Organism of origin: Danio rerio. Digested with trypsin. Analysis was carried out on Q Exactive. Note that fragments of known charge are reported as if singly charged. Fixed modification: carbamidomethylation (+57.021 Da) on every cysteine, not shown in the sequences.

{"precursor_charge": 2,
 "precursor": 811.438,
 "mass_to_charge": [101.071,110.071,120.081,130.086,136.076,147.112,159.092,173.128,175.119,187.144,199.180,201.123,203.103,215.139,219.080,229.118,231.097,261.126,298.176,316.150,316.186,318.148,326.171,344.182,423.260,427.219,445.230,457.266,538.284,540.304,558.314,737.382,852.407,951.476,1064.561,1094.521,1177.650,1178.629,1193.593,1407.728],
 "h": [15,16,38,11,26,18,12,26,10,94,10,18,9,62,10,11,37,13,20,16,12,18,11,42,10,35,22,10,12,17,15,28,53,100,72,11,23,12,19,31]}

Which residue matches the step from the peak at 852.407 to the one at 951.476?
Measured gap 99.069 versus residue mass 99.068: a match to valine (V).

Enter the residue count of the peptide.
Length: 14 residues.

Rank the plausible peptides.
TLTELIVDAQDYIK
Assignment confidence: near certain, 99%

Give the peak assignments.
- y8, 951.48
- a2, 187.14
- y9, 1064.56
- b2, 215.14
- y7, 852.41
- int LTE, 344.18
- int TE, 231.10
- b4-H2O, 427.22
- y12, 1407.73
- y6, 737.38
- immonium Y, 136.08
- y10, 1177.65
- b4, 445.23
- b3-H2O, 298.18
- y1, 147.11
- b5-H2O, 540.30
- immonium Q, 101.07
- b5, 558.31
- y4, 538.28
- b3, 316.19
- int LTE-H2O, 326.17
- y1-NH3, 130.09
- int LTEL, 457.27
- y3, 423.26
- int TE-CO, 203.10

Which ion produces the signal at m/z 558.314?
m/z 558.314, ion b5, the first 5 residues (TLTEL), charge 1+.